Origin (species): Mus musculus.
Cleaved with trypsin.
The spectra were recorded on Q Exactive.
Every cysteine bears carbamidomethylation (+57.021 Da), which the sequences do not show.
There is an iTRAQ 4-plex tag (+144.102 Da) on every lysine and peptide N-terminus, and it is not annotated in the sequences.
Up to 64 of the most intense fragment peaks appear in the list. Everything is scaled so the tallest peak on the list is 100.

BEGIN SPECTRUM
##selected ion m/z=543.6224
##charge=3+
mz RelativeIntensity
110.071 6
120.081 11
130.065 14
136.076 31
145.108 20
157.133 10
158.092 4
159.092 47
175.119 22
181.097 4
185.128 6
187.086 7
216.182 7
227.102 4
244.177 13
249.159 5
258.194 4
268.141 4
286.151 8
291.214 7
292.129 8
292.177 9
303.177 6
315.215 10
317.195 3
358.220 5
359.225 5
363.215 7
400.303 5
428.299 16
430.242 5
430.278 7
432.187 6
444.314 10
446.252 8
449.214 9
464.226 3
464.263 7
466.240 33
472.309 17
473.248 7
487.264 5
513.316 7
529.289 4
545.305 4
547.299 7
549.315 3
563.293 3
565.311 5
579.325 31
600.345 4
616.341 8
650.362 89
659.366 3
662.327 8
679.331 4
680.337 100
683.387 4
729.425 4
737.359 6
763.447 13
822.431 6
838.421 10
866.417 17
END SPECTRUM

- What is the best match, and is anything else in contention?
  {"FATTDWIAIYQR": "99%"}

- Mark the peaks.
  120.081,imm(F)
136.076,imm(Y)
145.108,tag ion
157.133,int(IA-CO)
158.092,y1-NH3
159.092,imm(W)
175.119,y1
185.128,int(IA)
286.151,y2-NH3
292.129,int(YQ)
292.177,b1
303.177,y2
363.215,b2
446.252,b3-H2O
449.214,y3-NH3
464.263,b3
466.240,y3
547.299,b4-H2O
565.311,b4
579.325,y4
650.362,y5
662.327,b5-H2O
680.337,b5
763.447,y6
838.421,a6
866.417,b6

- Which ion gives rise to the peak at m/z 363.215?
  The ion observed at m/z 363.215 is b2. It represents the first 2 residues (FA), charge 1+.

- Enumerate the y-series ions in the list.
  y1, y2, y3, y4, y5 and y6.

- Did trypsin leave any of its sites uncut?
  No missed sites.